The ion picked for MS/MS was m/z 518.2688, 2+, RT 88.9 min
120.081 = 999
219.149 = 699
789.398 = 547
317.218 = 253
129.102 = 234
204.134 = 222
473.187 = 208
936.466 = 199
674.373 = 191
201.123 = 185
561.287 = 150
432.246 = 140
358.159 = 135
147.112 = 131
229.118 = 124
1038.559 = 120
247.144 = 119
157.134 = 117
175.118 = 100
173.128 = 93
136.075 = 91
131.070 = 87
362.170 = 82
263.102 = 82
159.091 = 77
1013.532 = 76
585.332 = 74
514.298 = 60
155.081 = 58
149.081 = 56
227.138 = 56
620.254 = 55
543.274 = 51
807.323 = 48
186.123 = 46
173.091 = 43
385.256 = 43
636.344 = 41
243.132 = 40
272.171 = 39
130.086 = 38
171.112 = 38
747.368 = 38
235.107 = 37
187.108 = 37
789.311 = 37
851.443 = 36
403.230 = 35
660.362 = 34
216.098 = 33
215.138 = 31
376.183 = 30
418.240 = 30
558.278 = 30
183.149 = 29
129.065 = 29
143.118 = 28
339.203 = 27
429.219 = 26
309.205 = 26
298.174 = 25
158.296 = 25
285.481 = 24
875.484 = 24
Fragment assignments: y1 at 147.112, y2 at 204.134, y3 at 317.218, y4 at 432.246, y5 at 561.287, y6 at 674.373, y7 at 789.398, y8 at 936.466, b2 at 247.144, b3 at 362.170, y1-H2O at 129.102, y1-NH3 at 130.086, y2-H2O at 186.123, y2-NH3 at 187.108, y5-H2O at 543.274, a2 at 219.149, int LG-CO at 143.118, int LG at 171.112, int DI-CO at 201.123, int IE-CO at 215.138, int DI at 229.118, int FD-CO at 235.107, int IE at 243.132, int FD at 263.102, int DIE at 358.159, int FDI at 376.183, int DIED at 473.187, imm(F) at 120.081
Peptide: VFDIEDLGK (confident)
Molecular formula: C47H74N10O16
Calculated monoisotopic mass: 1034.5284 Da
Matched intensity: 73%
Cleavages seen: 8 of 8
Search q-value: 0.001
Measured neutral mass: 1034.523 Da

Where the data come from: Sample: Marchantia polymorpha. Proteolysis was carried out with trypsin. Acquired on Orbitrap Exploris 480 with HCD.